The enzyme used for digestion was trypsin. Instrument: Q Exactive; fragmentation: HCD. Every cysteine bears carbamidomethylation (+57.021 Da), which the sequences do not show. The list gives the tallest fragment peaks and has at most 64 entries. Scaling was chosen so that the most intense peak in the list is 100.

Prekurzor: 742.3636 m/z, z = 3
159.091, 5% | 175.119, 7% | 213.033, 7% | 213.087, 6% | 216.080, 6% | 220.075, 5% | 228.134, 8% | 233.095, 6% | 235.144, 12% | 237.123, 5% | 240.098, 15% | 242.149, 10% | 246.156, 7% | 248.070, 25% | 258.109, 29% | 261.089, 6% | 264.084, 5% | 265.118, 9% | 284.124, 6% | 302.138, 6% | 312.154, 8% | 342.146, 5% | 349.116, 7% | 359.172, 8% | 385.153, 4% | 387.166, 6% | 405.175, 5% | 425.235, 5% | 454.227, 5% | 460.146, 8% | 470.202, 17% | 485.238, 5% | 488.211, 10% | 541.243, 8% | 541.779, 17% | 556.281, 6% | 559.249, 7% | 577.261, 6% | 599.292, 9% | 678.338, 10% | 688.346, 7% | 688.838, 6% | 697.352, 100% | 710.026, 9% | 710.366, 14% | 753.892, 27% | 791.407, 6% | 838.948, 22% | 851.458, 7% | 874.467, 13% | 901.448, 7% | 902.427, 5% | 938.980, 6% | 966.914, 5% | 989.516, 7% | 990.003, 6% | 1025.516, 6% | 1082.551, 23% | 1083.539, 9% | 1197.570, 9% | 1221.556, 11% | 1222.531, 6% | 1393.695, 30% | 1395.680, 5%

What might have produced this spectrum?
SCTEAGLLPVDGPHIQNFNR
Probability correct: 99%
Also possible: none

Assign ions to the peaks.
y_1 (175.12), y_5 (678.34), y_6 (791.41), y_9 (1082.55), y_9++ (541.78), y_10 (1197.57), y_10++ (599.29), y_12 (1393.70), y_12++ (697.35), y_13++ (753.89), y_15++ (838.95), y_16++ (874.47), y_17++ (938.98), y_18++ (989.52), b_2 (248.07), b_3 (349.12), y_12-H2O++ (688.35), y_12-NH3++ (688.84), b_4-H2O (460.15), a_2 (220.08), EAG-H2O internal (240.10), IQ internal (242.15), EAG internal (258.11), PVD internal (312.15)

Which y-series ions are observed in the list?
y1, y5, y6, y9, y10, y12, y13, y15, y16, y17 and y18.

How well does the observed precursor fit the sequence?
By calculation the m/z is 742.3638, which means an error of -0.2 ppm.

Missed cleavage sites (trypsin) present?
None.

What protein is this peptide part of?
Papilin (PSYICH_LOCUS11658, A0A9P0D704), residues 2839 to 2858.